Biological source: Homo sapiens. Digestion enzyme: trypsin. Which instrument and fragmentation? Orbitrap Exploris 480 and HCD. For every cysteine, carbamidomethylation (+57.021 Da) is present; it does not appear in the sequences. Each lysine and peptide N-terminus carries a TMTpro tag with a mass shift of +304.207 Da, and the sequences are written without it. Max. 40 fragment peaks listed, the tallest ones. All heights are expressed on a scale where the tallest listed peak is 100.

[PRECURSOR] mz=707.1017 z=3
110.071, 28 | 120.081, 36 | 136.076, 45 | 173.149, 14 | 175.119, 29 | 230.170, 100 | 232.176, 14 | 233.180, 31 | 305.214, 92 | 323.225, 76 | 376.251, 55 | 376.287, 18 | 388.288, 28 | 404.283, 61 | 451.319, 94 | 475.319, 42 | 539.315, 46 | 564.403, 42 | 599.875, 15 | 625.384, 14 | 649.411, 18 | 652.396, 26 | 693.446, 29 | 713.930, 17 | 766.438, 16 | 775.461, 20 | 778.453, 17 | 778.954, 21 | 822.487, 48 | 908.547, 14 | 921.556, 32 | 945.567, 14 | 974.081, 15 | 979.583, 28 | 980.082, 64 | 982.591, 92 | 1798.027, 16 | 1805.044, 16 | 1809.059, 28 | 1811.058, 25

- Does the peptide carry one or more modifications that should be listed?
  None to report.

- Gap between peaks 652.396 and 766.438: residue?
  Observed difference: 114.042. Matching residue: asparagine (N). Residue mass: 114.043.

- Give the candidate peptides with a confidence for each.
  1. AYINKVEELK, probability 99%

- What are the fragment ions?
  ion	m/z
immonium Y	136.076
whole tag	305.214
b1	376.251
y1	451.319
b2	539.315
y2	564.403
b5++	599.875
b6++	649.411
b3	652.396
y3	693.446
b7++	713.930
b4	766.438
int. NKVE	775.461
b8++	778.453
b8++ 13C	778.954
y4	822.487
y5	921.556

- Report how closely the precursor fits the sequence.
  Calc. m/z 707.1030, error -1.8 ppm.